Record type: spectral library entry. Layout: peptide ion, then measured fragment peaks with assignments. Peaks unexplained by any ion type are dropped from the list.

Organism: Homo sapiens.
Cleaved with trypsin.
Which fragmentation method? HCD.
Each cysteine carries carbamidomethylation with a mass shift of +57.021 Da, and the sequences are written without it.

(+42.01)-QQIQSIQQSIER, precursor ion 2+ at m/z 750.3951
1) 143.0812/13 a1
2) 171.0758/11 b1
3) 175.1187/53 y1
4) 242.1491/12 QI internal
5) 281.1240/32 b2-H2O
6) 282.1077/51 b2-NH3
7) 299.1347/26 b2
8) 304.1614/12 y2
9) 311.1702/11 IQS-H2O internal
10) 329.1819/8 IQS internal
11) 394.2087/8 b3-H2O
12) 412.2180/14 b3
13) 417.2432/7 y3
14) 504.2802/20 y4
15) 632.3364/29 y5
16) 742.3856/10 y6-H2O
17) 743.3680/10 y6-NH3
18) 760.3940/67 y6
19) 873.4751/38 y7
20) 942.5034/10 y8-H2O
21) 943.4868/10 y8-NH3
22) 960.5084/100 y8
23) 1070.5583/12 y9-H2O
24) 1071.5437/28 y9-NH3
25) 1088.5679/93 y9
26) 1201.6505/59 y10
P(correct): 99%